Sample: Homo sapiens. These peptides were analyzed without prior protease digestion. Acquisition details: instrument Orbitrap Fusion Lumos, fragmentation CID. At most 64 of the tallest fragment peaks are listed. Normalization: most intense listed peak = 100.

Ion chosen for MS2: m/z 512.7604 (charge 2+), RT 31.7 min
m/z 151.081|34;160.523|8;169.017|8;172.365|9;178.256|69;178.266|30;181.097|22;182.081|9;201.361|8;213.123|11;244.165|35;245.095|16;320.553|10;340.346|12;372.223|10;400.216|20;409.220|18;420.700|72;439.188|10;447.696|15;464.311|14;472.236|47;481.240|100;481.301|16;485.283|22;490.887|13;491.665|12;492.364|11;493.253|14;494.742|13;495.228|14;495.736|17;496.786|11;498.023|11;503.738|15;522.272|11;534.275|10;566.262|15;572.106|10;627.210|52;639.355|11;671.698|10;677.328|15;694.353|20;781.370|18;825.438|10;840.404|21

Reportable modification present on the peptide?
Yes, it bears oxidation on M4.

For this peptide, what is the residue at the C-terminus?
K = lysine.

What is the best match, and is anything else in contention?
{"ALYM(ox)ASQPK": 0.99}

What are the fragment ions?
{"y2": 244.165, "y3": 372.223, "y7++": 420.700, "b4": 495.228, "b5": 566.262, "y6": 677.328, "y7": 840.404}